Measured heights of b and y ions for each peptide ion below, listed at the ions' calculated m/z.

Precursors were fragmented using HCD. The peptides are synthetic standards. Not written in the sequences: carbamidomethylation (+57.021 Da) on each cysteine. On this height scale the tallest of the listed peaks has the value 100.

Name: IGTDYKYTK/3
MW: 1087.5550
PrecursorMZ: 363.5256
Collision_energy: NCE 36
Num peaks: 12
147.113 76 y1
171.113 13 b2
248.160 82 y2
272.160 3 b3
351.695 16 y5++
387.187 1 b4
411.224 100 y3
421.208 12 b7++
459.732 4 y7++
539.319 43 y4
702.382 32 y5
817.409 23 y6

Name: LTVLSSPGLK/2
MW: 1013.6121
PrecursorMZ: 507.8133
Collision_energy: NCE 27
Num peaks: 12
147.113 26 y1
215.139 55 b2
260.197 10 y2
314.207 14 b3
400.747 10 y8++
414.271 11 y4
451.271 13 y9++
501.303 20 y5
588.335 92 y6
701.419 98 y7
800.488 100 y8
901.535 23 y9

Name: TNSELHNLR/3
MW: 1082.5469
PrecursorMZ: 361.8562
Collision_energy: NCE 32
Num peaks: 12
175.119 40 y1
216.098 8 b2
270.156 77 y4++
288.203 21 y2
326.698 27 y5++
391.219 5 y6++
402.246 78 y3
434.735 11 y7++
539.305 100 y4
652.389 49 y5
781.432 12 y6
868.464 3 y7

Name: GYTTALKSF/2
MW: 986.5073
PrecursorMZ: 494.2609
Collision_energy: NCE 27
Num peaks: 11
166.086 100 y1
221.092 11 b2
253.118 6 y2
322.140 5 b3
333.695 1 y6++
381.213 8 y3
384.219 2 y7++
494.297 10 y4
565.334 14 y5
666.382 13 y6
767.430 14 y7

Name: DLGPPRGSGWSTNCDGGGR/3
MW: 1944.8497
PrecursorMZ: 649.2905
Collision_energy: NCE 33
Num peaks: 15
175.119 33 y1
229.118 31 b2
286.140 14 b3
289.162 10 y3
346.183 83 y4
461.210 42 y5
621.241 50 y6
735.284 44 y7
830.866 27 y16++
836.332 29 y8
837.421 26 b9
859.377 100 y17++
923.364 21 y9
1023.501 16 b10
1110.533 16 b11